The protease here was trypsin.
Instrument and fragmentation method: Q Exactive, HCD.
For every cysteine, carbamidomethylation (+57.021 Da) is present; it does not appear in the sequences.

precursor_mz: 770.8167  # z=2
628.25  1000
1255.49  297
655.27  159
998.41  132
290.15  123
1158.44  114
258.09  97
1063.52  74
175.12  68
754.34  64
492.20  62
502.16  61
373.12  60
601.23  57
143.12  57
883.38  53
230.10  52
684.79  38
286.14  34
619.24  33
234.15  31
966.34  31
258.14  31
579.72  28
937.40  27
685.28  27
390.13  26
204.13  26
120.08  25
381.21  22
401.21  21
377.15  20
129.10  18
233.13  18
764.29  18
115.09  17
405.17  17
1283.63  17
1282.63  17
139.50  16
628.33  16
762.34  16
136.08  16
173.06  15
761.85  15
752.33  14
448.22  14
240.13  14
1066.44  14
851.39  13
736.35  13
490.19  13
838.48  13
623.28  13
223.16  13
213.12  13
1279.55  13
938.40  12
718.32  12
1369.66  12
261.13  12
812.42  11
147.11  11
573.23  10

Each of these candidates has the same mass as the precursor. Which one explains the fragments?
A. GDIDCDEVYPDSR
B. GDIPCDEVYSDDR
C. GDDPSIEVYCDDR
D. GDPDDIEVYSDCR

Option B.

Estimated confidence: 99%
Annotated peaks: 628.25 is y(10)^2+, 1255.49 is y(10), 655.27 is y(5), 998.41 is y(8), 290.15 is y(2), 1158.44 is y(9), 258.09 is int PC, 175.12 is y(1), 754.34 is y(6), 492.20 is y(4), 502.16 is int PCDE, 373.12 is int PCD, 601.23 is int PCDEV, 883.38 is y(7), 230.10 is int PC-28, 684.79 is y(11)^2+, 286.14 is b(3), 619.24 is y(10)-18^2+, 258.14 is a(3), 579.72 is y(9)^2+, 764.29 is int PCDEVY, 405.17 is y(3), 136.08 is Imm-Y, 173.06 is b(2)